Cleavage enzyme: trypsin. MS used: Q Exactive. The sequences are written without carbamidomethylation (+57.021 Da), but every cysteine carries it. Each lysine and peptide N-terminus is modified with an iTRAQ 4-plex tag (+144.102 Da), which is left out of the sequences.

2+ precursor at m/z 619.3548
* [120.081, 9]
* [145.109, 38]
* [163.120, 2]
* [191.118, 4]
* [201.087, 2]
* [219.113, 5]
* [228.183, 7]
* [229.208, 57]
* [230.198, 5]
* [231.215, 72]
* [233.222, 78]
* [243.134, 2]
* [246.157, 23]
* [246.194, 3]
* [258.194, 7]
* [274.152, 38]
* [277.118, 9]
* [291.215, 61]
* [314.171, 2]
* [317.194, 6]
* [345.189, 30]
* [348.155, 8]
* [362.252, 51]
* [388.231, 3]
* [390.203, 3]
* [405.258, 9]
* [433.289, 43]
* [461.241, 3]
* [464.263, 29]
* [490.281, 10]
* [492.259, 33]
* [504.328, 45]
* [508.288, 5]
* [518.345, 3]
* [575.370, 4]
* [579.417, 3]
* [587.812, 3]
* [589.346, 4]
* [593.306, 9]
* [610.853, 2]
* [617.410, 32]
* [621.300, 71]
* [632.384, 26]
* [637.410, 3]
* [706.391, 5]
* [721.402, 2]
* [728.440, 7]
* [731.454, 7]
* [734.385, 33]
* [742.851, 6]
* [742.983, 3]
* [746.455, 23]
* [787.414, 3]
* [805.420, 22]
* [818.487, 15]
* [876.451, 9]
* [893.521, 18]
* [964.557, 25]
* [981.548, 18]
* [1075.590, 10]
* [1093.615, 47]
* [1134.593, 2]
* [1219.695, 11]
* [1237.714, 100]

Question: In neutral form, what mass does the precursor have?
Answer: The neutral mass is 1236.695 Da, from (m/z − 1.00728) × 2.

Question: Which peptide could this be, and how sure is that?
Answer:
1. EAFELAAAK (very high, 99%)

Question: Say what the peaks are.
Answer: 291.215 y1, 362.252 y2, 433.289 y3, 504.328 y4, 617.410 y5, 746.455 y6, 893.521 y7, 964.557 y8, 274.152 b1, 345.189 b2, 492.259 b3, 621.300 b4, 734.385 b5, 805.420 b6, 876.451 b7, 728.440 y6-H2O, 787.414 b6-H2O, 246.157 a1, 317.194 a2, 464.263 a3, 593.306 a4, 706.391 a5, 191.118 internal AF-CO, 219.113 internal AF, 243.134 internal EL, 277.118 internal FE, 314.171 internal ELA, 348.155 internal AFE, 390.203 internal FEL, 461.241 internal AFEL, 120.081 imm(F), 145.109 cleaved tag
Probable second peptide in the scan: LYSVGGLNK/2 at m/z 619.87, with 405.258 y2, 508.288 b3, 518.345 y3, 632.384 y5, 721.402 b6, 731.454 y6, 818.487 y7, 981.548 y8